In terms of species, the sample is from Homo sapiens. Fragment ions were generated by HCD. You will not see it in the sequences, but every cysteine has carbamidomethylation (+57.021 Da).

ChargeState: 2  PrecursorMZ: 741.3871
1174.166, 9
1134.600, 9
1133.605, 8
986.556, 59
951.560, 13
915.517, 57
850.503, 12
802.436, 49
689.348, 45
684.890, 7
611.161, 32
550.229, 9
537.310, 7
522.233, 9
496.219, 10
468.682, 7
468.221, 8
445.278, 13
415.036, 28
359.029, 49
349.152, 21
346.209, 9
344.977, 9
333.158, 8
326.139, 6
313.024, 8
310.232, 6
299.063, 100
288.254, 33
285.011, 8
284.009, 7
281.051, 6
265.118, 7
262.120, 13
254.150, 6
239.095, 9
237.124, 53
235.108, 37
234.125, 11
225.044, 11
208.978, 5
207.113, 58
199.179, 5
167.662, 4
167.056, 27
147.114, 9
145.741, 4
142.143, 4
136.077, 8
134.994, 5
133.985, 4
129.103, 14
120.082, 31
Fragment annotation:
120.082 immonium F
129.103 y1-H2O
147.114 y1
207.113 a2
234.125 int. FN-CO
235.108 b2
262.120 int. FN
333.158 int. NFA
346.209 y3
349.152 b3
445.278 y4
496.219 b4
550.229 b5-NH3
689.348 y6
802.436 y7
915.517 y8
986.556 y9
Assignment: SFNFALLEDVQAK
Match confidence: firm, 99%
Lower-ranked matches: n/a
Precursor error: +2.3 ppm
Matched intensity: 46%
From protein: Serpin B4 (SERPINB4, P48594)
Precursor neutral mass: 1480.760 Da
Order taken from the database: S1-F2, E8-D9, Q11-A12